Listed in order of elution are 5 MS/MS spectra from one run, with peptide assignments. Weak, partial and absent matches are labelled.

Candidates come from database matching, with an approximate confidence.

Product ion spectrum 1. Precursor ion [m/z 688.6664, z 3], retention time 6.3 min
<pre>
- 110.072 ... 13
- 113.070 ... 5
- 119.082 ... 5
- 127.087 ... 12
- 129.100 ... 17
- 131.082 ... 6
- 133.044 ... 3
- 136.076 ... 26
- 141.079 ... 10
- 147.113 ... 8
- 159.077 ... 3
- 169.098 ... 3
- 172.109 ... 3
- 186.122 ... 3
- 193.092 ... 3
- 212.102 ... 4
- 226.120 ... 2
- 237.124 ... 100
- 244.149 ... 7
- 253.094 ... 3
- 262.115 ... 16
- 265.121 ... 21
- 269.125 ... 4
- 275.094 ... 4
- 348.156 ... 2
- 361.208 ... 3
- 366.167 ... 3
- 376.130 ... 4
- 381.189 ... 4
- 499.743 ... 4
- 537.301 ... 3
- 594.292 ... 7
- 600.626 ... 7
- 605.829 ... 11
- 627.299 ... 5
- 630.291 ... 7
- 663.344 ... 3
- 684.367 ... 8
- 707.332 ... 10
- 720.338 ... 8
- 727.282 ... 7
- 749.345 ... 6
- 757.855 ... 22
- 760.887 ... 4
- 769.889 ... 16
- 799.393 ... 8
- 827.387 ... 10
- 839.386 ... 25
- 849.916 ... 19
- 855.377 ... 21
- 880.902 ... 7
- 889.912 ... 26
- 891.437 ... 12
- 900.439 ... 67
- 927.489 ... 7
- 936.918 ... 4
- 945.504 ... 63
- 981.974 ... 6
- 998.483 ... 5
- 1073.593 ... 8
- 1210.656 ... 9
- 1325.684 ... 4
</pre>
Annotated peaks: 147.113 y1 | 361.208 y3 | 945.504 y8 | 1073.593 y9 | 537.301 y9++ | 1210.656 y10 | 605.829 y10++ | 1325.684 y11 | 663.344 y11++ | 849.916 y14++ | 900.439 y15++ | 600.626 y15+++ | 981.974 y16++ | 265.121 b2 | 366.167 b3 | 927.489 y8-H2O | 760.887 y13-H2O++ | 891.437 y15-H2O++ | 348.156 b3-H2O | 237.124 a2 | 253.094 internal-DH | 376.130 internal-TC(cam)N | 381.189 internal-DHK | 684.367 internal-PSNTK(cam)V | 110.072 immonium H | 133.044 immonium C(cam) | 136.076 immonium Y
Possible sequences:
1. TYTC(cam)NVDHKPSNTK(cam)VDK: 70%

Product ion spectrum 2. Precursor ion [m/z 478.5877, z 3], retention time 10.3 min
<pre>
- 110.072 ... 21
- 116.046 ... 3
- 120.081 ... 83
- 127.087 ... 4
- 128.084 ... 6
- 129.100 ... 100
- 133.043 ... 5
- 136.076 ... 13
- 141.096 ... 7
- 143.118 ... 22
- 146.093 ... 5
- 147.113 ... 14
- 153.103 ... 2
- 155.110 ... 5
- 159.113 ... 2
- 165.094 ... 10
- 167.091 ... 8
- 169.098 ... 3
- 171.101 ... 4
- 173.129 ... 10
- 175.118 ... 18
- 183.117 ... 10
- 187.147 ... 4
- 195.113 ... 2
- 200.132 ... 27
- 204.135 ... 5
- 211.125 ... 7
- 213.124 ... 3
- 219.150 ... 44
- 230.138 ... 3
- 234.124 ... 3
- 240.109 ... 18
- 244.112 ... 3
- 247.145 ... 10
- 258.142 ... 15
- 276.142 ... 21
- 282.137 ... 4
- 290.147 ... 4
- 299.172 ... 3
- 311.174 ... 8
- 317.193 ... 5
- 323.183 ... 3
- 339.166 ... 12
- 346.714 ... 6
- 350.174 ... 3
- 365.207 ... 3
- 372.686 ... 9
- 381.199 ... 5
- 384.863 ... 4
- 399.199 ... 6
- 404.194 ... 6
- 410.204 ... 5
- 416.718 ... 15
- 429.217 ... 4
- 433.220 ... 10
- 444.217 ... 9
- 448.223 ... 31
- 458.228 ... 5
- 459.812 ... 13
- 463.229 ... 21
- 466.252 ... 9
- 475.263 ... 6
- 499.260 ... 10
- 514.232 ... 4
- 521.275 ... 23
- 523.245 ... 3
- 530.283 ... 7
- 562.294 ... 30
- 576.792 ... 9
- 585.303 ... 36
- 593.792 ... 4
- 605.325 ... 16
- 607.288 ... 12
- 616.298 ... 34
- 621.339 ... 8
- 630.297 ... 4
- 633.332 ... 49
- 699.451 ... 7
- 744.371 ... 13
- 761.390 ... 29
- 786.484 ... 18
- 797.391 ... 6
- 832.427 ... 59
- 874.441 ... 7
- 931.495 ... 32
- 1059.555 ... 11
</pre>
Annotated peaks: 175.118 y1 | 290.147 y2 | 475.263 y3 | 562.294 y4 | 633.332 y5 | 761.390 y6 | 381.199 y6++ | 832.427 y7 | 416.718 y7++ | 931.495 y8 | 466.252 y8++ | 1059.555 y9 | 530.283 y9++ | 247.145 b2 | 744.371 y6-NH3 | 372.686 y6-NH3++ | 521.275 y9-H2O++ | 585.303 b5-NH3 | 219.150 a2 | 299.172 internal-QVA | 404.194 internal-FQQ | 120.081 immonium F
Possible sequences:
1. VFQQVAQASK(cam)DR: 90%
Theoretical neutral mass: 1432.7423 Da
Backbone bonds with an ion: 10 of 11
Protein's organism: Homo sapiens
Order taken from the database: V1-F2

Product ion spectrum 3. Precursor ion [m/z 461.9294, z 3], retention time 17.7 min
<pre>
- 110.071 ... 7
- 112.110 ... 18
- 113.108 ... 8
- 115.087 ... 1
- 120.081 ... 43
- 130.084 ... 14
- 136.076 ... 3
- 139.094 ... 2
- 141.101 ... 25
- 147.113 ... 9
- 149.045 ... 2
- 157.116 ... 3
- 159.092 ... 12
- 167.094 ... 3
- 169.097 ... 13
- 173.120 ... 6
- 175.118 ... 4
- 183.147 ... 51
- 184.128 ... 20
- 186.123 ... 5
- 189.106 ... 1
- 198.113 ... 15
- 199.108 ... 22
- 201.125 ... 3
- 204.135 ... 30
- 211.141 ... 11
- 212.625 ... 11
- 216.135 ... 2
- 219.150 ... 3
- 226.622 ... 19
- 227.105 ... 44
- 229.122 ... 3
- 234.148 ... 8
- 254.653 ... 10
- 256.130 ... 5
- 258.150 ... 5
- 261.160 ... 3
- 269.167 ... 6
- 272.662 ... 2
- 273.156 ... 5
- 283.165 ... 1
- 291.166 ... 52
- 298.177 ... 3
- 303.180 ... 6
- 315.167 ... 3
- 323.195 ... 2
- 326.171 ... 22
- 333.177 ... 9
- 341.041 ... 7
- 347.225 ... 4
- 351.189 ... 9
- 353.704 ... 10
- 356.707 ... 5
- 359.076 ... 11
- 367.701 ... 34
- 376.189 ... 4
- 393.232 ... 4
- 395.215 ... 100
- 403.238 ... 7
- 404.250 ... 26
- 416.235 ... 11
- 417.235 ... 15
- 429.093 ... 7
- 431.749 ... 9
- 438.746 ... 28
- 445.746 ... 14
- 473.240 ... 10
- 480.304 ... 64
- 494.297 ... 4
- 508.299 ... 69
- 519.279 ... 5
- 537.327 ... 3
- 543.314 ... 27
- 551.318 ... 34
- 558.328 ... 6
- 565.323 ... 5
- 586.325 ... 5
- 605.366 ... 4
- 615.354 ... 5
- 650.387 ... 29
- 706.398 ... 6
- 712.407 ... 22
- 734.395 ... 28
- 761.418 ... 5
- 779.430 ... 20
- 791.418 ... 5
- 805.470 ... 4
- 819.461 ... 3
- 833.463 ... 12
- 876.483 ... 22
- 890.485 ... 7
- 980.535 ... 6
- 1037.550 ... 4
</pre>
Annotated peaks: no assignments
Possible sequences: no confident match

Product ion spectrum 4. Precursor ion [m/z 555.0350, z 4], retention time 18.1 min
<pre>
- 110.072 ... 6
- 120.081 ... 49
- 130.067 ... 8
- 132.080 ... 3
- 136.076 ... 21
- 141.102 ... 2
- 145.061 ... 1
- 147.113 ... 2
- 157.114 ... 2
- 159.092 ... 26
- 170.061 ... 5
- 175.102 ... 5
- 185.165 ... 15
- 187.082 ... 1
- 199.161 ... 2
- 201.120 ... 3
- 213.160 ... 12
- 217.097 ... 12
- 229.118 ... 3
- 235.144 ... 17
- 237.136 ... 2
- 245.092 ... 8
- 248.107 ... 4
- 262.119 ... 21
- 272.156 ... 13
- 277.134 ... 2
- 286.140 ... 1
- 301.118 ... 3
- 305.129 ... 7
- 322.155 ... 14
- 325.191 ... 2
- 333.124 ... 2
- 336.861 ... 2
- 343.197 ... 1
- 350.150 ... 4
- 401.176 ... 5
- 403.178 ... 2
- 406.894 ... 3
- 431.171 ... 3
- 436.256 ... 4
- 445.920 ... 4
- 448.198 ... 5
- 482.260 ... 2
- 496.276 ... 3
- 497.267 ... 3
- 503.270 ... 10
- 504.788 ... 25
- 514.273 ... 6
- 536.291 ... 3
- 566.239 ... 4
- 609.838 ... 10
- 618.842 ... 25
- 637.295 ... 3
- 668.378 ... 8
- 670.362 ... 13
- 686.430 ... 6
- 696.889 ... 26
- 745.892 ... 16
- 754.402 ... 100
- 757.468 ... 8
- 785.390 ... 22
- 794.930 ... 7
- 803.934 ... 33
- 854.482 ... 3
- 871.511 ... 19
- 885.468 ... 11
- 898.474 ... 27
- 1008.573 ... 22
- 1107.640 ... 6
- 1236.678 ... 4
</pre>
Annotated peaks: 686.430 y5 | 757.468 y6 | 871.511 y7 | 436.256 y7++ | 1008.573 y8 | 504.788 y8++ | 336.861 y8+++ | 1107.640 y9 | 1236.678 y10 | 618.842 y10++ | 668.378 y11++ | 445.920 y11+++ | 696.889 y12++ | 754.402 y13++ | 503.270 y13+++ | 803.934 y14++ | 536.291 y14+++ | 885.468 y15++ | 262.119 b2 | 448.198 b3 | 854.482 y7-NH3 | 496.276 y8-NH3++ | 609.838 y10-H2O++ | 745.892 y13-NH3++ | 794.930 y14-H2O++ | 245.092 b2-NH3 | 431.171 b3-NH3 | 229.118 internal-VE | 237.136 internal-VH | 286.140 internal-GVE | 322.155 internal-WY-CO | 350.150 internal-WY | 110.072 immonium H | 120.081 immonium F | 136.076 immonium Y | 159.092 immonium W
Possible sequences:
1. FNWYVDGVEVHNAKTK(cam)PR: 35%
2. FNWYVDGVEVHNAK(cam)TKPR: 35%

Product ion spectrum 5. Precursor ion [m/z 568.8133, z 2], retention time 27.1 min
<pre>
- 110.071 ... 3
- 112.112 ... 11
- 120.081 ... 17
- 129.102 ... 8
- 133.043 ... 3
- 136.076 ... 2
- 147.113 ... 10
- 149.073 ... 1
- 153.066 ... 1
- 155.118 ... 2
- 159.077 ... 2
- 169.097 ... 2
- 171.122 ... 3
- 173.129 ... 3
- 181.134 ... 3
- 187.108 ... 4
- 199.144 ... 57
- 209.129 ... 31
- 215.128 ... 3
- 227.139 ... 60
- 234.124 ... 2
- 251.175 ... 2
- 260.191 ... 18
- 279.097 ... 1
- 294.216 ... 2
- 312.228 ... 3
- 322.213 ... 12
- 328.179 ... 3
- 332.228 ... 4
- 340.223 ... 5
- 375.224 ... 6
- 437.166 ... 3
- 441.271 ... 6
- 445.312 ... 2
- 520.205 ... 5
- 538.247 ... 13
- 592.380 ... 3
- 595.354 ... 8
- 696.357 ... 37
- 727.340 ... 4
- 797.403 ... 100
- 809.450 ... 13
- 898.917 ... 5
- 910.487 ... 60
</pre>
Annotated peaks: 147.113 y1 | 375.224 y3 | 696.357 y6 | 797.403 y7 | 910.487 y8 | 227.139 b2 | 340.223 b3 | 441.271 b4 | 129.102 y1-H2O | 209.129 b2-H2O | 322.213 b3-H2O | 112.112 a1 | 199.144 a2 | 312.228 a3 | 159.077 internal-TG | 279.097 internal-YD | 437.166 internal-GTYD | 136.076 immonium Y
Possible sequences:
1. (+26)-LSITGTYDLK: 85%
Theoretical neutral mass: 1135.6125 Da
Backbone bonds with an ion: 5 of 9
Protein's organism: Homo sapiens
Order taken from the database: L1-S2, G5-Y7, D8-L9

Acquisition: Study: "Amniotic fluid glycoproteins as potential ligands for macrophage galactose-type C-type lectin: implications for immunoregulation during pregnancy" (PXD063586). The sample was obtained from Homo sapiens. The study tests whether human amniotic fluid glycoproteins bind the macrophage galactose-type C-type lectin (MGL, CLEC10A), a possible immunoregulatory route during pregnancy. Amniotic fluid proteins were isolated by MGL pull-down and by the GalNAc-binding lectins WFL and VVL, and identified by LC-MS/MS. MGL-isolated proteins were also separated by gel into fractions. The sample was digested using trypsin. Measurements were performed with Orbitrap Exploris 480 as the instrument.